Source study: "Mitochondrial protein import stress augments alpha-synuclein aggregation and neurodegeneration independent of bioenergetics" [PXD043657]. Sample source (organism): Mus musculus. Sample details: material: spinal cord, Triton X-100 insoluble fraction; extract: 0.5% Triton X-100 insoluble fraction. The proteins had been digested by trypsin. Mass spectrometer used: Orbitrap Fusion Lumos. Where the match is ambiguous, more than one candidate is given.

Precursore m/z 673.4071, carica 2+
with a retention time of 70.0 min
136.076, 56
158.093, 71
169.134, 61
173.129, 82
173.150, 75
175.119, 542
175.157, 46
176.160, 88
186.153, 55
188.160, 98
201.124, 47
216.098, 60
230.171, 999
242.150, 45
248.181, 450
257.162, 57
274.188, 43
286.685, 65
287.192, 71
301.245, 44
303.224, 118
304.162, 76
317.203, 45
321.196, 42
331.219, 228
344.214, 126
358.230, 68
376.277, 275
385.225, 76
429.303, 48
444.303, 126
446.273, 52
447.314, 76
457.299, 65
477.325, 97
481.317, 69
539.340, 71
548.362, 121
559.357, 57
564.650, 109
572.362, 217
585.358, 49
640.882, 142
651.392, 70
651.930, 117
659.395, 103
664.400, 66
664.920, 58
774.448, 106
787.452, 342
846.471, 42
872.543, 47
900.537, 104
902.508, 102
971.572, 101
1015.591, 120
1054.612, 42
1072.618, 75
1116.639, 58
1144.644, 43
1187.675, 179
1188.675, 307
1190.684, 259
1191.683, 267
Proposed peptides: {"(tmt)-TLQSQLATVR": "99%"}
Calculated monoisotopic mass: 1344.7928 Da
Precursor error: +5.1 ppm
Share of listed intensity explained: 48%
Bond coverage: 9 of 9
Observed mass: 1344.800 Da
Order taken from the database: none
Ions assigned: 158.093 y1-17, 175.119 y1, 230.171 tag ion, 257.162 y2-17, 274.188 y2, 303.224 a1, 331.219 b1, 344.214 y6^2, 444.303 b2, 446.273 y4, 559.357 y5, 572.362 b3, 659.395 b4, 664.400 prec-18^2, 774.448 y7, 787.452 b5, 872.543 a6, 900.537 b6, 902.508 y8, 971.572 b7, 1015.591 y9, 1054.612 b8-18, 1072.618 b8